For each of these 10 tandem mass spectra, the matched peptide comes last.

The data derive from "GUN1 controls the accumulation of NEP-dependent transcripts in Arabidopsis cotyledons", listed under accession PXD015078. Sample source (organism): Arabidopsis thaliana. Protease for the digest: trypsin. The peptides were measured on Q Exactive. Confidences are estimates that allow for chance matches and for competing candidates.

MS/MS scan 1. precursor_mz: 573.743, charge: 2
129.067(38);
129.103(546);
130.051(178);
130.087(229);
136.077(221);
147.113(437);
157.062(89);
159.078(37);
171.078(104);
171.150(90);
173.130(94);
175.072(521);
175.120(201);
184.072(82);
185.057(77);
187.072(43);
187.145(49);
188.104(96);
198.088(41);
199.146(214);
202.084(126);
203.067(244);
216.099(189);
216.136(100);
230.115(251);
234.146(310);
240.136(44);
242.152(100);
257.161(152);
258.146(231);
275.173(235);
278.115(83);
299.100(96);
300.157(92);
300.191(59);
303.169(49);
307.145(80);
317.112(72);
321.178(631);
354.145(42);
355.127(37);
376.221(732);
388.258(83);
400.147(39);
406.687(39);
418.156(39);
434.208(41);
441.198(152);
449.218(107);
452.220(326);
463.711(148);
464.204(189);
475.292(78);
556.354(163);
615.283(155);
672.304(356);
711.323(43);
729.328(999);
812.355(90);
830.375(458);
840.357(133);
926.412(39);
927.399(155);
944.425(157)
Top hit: DSNTGGYMSSK (99%)
Elemental formula: C45H71N13O20S | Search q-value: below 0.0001 | Precursor neutral mass: 1145.471 Da | Residues the ladder does not order: D1-S2
Peak annotations: 129.10: y1-H2O, 130.09: y1-NH3, 136.08: Y immonium, 147.11: y1, 159.08: internal TG, 175.07: a2, 184.07: internal SN-H2O, 185.06: b2-H2O, 188.10: internal NT-CO, 198.09: internal NT-H2O, 202.08: internal SN, 203.07: b2, 216.10: internal NT, 216.14: y2-H2O, 234.15: y2, 278.12: internal GGY, 299.10: b3-H2O, 303.17: y3-H2O, 317.11: b3, 321.18: y3, 400.15: b4-H2O, 406.69: y8-H2O(2+), 418.16: b4, 434.21: y4-H2O, 452.22: y4, 463.71: y9-H2O(2+), 464.20: y9-NH3(2+), 615.28: y5, 672.30: y6, 711.32: y7-H2O, 729.33: y7, 830.38: y8, 926.41: y9-H2O, 927.40: y9-NH3, 944.43: y9

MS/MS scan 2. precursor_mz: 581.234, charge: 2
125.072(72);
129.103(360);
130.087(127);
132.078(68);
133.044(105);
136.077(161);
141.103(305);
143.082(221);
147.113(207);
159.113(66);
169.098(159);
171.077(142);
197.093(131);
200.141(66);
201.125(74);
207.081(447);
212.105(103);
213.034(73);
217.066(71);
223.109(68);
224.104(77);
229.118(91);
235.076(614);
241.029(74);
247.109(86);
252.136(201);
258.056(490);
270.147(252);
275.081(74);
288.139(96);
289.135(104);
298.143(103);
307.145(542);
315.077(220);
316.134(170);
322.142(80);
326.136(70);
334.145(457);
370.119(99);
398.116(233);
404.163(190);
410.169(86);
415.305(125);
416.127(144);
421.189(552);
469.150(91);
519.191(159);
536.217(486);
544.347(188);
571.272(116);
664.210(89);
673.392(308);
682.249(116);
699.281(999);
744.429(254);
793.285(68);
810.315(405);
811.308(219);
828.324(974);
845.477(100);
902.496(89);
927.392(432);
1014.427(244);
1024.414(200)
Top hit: M[+15.9949]SVEYDNC[+57.0215]K (99%)
Elemental formula: C46H72N12O19S2 | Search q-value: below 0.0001 | Precursor neutral mass: 1160.453 Da | Residues the ladder does not order: none
Peak annotations: 129.10: y1-H2O, 130.09: y1-NH3, 133.04: C(cam) immonium, 136.08: Y immonium, 147.11: y1, 171.08: b2-CH4SO, 201.13: internal VE-CO, 207.08: a2, 217.07: b2-H2O, 229.12: internal VE, 235.08: b2, 270.15: b3-CH4SO, 275.08: internal NC[+57.0215], 289.14: y2-H2O, 307.15: y2, 316.13: b3-H2O, 334.15: b3, 404.16: y3-NH3, 421.19: y3, 519.19: y4-NH3, 536.22: y4, 682.25: y5-NH3, 699.28: y5, 810.32: y6-H2O, 828.32: y6, 927.39: y7, 1014.43: y8

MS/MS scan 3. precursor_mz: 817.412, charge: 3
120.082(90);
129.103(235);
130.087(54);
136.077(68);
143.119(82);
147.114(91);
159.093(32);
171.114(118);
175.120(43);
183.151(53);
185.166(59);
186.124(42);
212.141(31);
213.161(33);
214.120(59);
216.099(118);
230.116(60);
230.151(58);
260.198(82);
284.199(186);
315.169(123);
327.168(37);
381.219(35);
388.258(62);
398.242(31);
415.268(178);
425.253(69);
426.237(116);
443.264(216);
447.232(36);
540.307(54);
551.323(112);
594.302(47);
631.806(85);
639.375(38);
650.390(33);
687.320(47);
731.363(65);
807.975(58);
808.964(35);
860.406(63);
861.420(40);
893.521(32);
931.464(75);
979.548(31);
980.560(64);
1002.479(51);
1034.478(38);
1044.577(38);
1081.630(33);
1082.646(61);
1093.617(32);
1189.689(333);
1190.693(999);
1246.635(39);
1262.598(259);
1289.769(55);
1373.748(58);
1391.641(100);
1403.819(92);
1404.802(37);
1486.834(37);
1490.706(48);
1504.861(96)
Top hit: GILVNSFTQVEPYAAEHFSQGR (99%)
Elemental formula: C110H164N30O34 | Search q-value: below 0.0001 | Precursor neutral mass: 2449.214 Da | Residues the ladder does not order: G1-I2, N5-Q9, P12-Y13, S19-G21
Peak annotations: 120.08: F immonium, 136.08: Y immonium, 143.12: a2, 171.11: b2, 175.12: y1, 284.20: b3, 447.23: y4, 594.30: y5, 631.81: y11(2+), 687.32: y12-H2O(2+), 731.36: y6, 860.41: y7, 1002.48: y9, 1034.48: y18(2+), 1262.60: y11, 1391.64: y12, 1490.71: y13

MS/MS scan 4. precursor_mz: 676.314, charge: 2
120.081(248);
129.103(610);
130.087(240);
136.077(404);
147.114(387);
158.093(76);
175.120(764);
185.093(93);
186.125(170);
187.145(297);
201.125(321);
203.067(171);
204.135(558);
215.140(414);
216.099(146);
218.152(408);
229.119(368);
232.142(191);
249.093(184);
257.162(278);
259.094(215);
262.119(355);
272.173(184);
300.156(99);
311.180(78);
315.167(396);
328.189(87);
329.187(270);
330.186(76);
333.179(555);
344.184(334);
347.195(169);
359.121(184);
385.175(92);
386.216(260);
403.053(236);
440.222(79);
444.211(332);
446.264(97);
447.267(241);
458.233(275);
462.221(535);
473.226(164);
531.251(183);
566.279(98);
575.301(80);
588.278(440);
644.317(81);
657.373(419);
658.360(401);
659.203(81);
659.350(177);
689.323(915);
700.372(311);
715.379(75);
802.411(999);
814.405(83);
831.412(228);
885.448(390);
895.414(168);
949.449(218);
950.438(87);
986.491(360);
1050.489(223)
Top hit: SDVTM[+15.9949]LTSDNPR (99%)
Elemental formula: C53H90N16O23S | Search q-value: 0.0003 | Precursor neutral mass: 1350.613 Da | Residues the ladder does not order: S1-D2, S8-D9
Peak annotations: 158.09: y1-NH3, 175.12: y1, 203.07: b2, 272.17: y2, 385.18: b4-H2O, 386.22: y3, 566.28: y10-H2O(2+), 588.28: y5, 644.32: p-CH4SO(2+), 689.32: y6, 802.41: y7, 885.45: y8-CH4SO, 949.45: y8, 986.49: y9-CH4SO, 1050.49: y9

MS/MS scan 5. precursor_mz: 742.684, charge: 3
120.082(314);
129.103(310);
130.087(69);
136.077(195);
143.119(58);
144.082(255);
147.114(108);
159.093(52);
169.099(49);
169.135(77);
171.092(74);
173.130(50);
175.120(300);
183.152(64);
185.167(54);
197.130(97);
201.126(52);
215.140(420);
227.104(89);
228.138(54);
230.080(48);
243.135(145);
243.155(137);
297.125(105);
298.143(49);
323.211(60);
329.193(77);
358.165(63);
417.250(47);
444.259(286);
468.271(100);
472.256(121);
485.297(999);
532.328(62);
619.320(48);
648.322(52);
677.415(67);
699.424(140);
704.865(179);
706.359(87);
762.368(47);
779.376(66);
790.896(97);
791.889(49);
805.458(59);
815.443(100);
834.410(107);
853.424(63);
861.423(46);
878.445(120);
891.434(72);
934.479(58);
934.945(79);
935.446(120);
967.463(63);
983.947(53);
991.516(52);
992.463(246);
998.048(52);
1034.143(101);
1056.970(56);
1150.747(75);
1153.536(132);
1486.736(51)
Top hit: LEDSNSGDLFAAC[+57.0215]FVDPGRR (99%)
Elemental formula: C94H144N28O33S | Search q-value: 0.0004 | Precursor neutral mass: 2225.030 Da | Residues the ladder does not order: F10-D16, P17-R19
Peak annotations: 120.08: F immonium, 175.12: y1, 215.14: a2, 243.14: b2, 243.16: y4(2+), 358.17: b3, 468.27: y4-NH3, 485.30: y4, 648.32: y11(2+), 704.87: y12(2+), 762.37: y13(2+), 790.90: y14(2+), 834.41: y15(2+), 891.43: y16(2+), 934.95: y17(2+), 935.45: y17(2+) 13C, 983.95: y18-NH3(2+), 992.46: y18(2+), 1056.97: y19(2+)

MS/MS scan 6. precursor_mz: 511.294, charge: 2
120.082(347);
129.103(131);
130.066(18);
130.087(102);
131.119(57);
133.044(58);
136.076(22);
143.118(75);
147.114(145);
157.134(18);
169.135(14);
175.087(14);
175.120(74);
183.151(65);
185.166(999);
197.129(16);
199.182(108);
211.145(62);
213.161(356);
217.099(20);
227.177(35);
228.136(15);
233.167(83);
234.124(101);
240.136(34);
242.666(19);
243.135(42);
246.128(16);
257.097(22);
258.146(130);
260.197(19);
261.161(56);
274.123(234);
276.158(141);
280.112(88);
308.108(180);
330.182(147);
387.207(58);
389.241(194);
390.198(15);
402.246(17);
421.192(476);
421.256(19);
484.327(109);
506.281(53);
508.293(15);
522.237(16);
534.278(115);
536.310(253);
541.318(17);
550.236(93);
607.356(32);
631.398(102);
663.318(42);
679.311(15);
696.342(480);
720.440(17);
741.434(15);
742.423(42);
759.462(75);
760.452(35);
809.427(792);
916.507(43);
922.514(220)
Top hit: VLLC[+57.0215]FLEK (99%)
Elemental formula: C48H80N10O12S | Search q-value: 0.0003 | Precursor neutral mass: 1020.573 Da | Residues the ladder does not order: none
Peak annotations: 120.08: F immonium, 129.10: y1-H2O, 130.09: y1-NH3, 133.04: C(cam) immonium, 147.11: y1, 185.17: a2, 199.18: internal LL-CO, 213.16: b2, 227.18: internal LL, 233.17: internal FL-CO, 243.14: internal LE, 246.13: internal LC[+57.0215]-CO, 258.15: y2-H2O, 261.16: internal FL, 274.12: internal LC[+57.0215], 276.16: y2, 280.11: internal C[+57.0215]F-CO, 308.11: internal C[+57.0215]F, 387.21: internal LLC[+57.0215], 389.24: y3, 421.19: internal LC[+57.0215]F, 534.28: internal LLC[+57.0215]F, 536.31: y4, 550.24: internal C[+57.0215]FLE, 679.31: y5-NH3, 696.34: y5, 809.43: y6, 922.51: y7

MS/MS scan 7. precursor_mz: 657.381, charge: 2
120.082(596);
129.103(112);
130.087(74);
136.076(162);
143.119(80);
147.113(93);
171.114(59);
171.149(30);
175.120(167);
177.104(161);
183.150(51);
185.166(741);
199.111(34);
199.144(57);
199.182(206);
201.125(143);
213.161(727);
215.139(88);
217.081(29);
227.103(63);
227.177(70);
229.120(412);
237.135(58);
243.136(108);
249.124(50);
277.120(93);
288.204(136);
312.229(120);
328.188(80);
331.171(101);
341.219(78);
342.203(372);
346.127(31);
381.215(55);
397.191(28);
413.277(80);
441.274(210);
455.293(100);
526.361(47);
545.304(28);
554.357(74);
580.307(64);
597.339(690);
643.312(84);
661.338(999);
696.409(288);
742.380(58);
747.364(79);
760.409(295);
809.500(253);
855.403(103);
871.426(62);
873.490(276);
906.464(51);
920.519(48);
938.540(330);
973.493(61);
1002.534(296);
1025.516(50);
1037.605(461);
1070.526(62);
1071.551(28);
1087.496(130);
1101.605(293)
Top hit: LVVELVPM[+15.9949]EIR (99%)
Elemental formula: C59H104N14O17S | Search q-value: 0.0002 | Precursor neutral mass: 1312.747 Da | Residues the ladder does not order: L1-V2, P7-E9
Peak annotations: 171.15: internal VV-CO, 175.12: y1, 185.17: a2, 199.14: internal VV, 201.13: internal VE-CO, 213.16: b2, 215.14: internal EL-CO, 229.12: internal VE, 243.14: internal EL, 288.20: y2, 312.23: b3, 328.19: internal VVE, 331.17: y5(2+), 342.20: internal VEL, 413.28: a4, 441.27: b4, 526.36: a5, 554.36: b5, 597.34: y5-CH4SO, 661.34: y5, 696.41: y6-CH4SO, 760.41: y6, 873.49: y7, 938.54: y8-CH4SO, 1002.53: y8, 1037.61: y9-CH4SO, 1101.61: y9

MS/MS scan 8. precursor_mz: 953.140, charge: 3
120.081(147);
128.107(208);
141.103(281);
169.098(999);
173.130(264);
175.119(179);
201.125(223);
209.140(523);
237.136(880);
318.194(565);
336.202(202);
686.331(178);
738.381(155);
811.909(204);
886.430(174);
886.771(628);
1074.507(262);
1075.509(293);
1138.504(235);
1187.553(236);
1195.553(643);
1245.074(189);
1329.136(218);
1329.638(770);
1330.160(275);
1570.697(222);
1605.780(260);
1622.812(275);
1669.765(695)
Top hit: VTPAVNQVEC[+57.0215]HPVWQQQGLHELC[+57.0215]K (90%)
Elemental formula: C124H193N37O37S2 | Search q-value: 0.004 | Precursor neutral mass: 2856.398 Da | Residues the ladder does not order: V1-T2, P3-A4, N6-Q7, V8-H11, P12-L19, H20-K24
Peak annotations: 173.13: a2, 201.13: b2, 686.33: y5, 811.91: y13(2+), 886.43: y22(3+), 1074.51: y17(2+), 1195.55: y19(2+), 1245.07: y20(2+), 1329.14: y22(2+), 1605.78: y13-NH3, 1622.81: y13

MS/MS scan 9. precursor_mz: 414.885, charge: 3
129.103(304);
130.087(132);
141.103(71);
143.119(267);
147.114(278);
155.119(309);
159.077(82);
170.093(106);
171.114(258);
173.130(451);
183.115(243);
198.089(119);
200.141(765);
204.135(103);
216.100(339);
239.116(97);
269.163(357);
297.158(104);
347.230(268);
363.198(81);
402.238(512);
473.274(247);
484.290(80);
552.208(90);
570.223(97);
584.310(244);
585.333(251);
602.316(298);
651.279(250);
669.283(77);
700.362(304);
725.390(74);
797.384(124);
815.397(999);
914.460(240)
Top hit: LGGTVDDTHTVK (99%)
Elemental formula: C52H87N15O20 | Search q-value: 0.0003 | Precursor neutral mass: 1241.633 Da | Residues the ladder does not order: L1-G2, G3-T4, T10-V11
Peak annotations: 129.10: y1-H2O, 130.09: y1-NH3, 143.12: a2, 147.11: y1, 159.08: internal GT, 171.11: b2, 198.09: internal GGT-H2O, 200.14: a3, 216.10: internal GGT, 239.12: internal TH, 347.23: y3, 484.29: y4, 585.33: y5, 700.36: y6, 797.38: y7-H2O, 815.40: y7, 914.46: y8

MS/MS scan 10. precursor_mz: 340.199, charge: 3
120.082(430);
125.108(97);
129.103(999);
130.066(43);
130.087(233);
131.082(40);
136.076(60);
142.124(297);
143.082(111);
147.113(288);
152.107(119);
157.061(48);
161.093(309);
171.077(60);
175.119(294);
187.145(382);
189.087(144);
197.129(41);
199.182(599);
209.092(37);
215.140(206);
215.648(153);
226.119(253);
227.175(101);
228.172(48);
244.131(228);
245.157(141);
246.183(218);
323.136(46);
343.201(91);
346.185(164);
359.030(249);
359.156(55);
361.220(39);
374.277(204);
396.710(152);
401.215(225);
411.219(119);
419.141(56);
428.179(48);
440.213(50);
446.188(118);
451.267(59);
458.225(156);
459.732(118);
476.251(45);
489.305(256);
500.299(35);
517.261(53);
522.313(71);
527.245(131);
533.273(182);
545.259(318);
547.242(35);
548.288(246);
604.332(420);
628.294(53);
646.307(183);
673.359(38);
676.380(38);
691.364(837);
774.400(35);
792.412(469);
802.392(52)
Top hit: ILTSDDKVK (99%)
Elemental formula: C44H79N11O16 | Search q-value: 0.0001 | Precursor neutral mass: 1017.575 Da | Residues the ladder does not order: none
Peak annotations: 129.10: y1-H2O, 130.09: y1-NH3, 147.11: y1, 199.18: a2, 227.18: b2, 228.17: y2-H2O, 245.16: y4(2+), 246.18: y2, 343.20: internal DKV, 346.19: y6(2+), 359.16: internal DDK, 374.28: y3, 396.71: y7(2+), 419.14: internal TSDD, 446.19: internal SDDK, 458.23: internal DDKV, 489.31: y4, 604.33: y5, 673.36: y6-H2O, 691.36: y6, 774.40: y7-H2O, 792.41: y7